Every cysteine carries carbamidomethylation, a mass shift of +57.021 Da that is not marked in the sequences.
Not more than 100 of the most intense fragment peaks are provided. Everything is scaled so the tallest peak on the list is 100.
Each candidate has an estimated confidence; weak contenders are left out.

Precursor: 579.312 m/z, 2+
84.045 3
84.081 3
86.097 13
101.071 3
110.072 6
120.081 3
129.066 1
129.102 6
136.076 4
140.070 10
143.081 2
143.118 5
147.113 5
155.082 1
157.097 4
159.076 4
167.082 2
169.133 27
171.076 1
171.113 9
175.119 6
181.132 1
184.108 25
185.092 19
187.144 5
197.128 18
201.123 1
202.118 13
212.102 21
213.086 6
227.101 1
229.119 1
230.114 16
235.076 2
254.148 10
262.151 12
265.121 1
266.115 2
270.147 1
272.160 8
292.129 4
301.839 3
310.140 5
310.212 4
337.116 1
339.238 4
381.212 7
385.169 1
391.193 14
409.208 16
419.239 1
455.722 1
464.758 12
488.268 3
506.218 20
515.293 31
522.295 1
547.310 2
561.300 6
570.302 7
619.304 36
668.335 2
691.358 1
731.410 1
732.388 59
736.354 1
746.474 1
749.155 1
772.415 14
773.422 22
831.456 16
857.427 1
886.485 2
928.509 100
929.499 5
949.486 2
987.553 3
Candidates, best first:
* QTPVLLDESR, probability 99%
Molecular formula: C49H84N14O18
Calculated mass: 1156.6088 Da
Bond coverage: 8 of 9
Measured neutral mass: 1156.609 Da
Peak annotations:
  175.119 y1
  262.151 y2
  391.193 y3
  506.218 y4
  619.304 y5
  732.388 y6
  831.456 y7
  928.509 y8
  464.758 y8²⁺
  230.114 b2
  212.102 b2-H2O
  213.086 b2-NH3
  310.140 b3-NH3
  409.208 b4-NH3
  522.295 b5-NH3
  101.071 a1
  202.118 a2
  570.302 prec-H2O²⁺
  169.133 int PV-CO
  197.128 int PV
  201.123 int LD-CO
  229.119 int LD
  310.212 int PVL
  84.045 imm. E-H2O
  86.097 imm. L/I

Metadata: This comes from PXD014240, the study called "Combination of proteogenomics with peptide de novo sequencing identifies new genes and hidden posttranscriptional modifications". This one is from Sordaria macrospora. Conditions of this sample: strain: R19027 (wild type); genotype: wild type; genome: PRJNA391581; material: mycelium; time: 7 days; medium: BMM liquid medium; method: trypsin digestion, pH 8. Digestion of the proteins employed trypsin.